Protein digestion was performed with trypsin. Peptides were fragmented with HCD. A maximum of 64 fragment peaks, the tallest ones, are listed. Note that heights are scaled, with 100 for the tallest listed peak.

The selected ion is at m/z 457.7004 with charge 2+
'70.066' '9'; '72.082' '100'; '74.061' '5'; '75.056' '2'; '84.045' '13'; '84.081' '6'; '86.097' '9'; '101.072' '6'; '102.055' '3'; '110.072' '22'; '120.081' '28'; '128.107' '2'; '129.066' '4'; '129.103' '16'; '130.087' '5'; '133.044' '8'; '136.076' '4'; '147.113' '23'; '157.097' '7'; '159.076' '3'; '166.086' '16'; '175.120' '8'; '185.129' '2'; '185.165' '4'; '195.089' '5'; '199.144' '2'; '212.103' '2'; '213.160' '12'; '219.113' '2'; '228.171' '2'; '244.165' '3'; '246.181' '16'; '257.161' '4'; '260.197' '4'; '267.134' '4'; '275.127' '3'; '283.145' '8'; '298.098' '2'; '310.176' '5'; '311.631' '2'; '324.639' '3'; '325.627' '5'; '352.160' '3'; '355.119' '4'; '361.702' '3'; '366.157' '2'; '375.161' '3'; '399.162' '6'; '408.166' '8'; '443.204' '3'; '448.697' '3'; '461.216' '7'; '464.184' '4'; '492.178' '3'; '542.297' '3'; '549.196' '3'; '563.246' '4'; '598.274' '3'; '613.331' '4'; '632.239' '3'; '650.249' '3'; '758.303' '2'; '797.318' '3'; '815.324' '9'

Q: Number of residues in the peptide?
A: Length: 8 residues.

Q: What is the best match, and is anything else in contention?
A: VGC[Carbamidomethyl]HHGTF (0.99)

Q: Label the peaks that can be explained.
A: 72.082 imm. V; 74.061 imm. T; 110.072 imm. H; 120.081 imm. F; 129.103 a2; 133.044 imm. C(cam); 157.097 b2; 159.076 GT internal; 166.086 y1; 195.089 HG internal; 267.134 y2; 275.127 HH internal; 298.098 C[Carbamidomethyl]H internal; 324.639 b6^2; 355.119 GC[Carbamidomethyl]H internal; 366.157 b7-18^2; 375.161 b7^2; 399.162 y7-18^2; 408.166 y7^2; 443.204 y4-18; 448.697 parent-18^2; 461.216 y4; 492.178 GC[Carbamidomethyl]HH internal; 598.274 y5; 758.303 y6; 797.318 y7-18; 815.324 y7

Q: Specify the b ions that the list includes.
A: b2, b6 and b7.

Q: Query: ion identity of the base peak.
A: The peak at m/z 72.082 belongs to imm. V, i.e. the immonium ion of valine.

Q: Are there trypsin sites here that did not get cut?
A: Zero.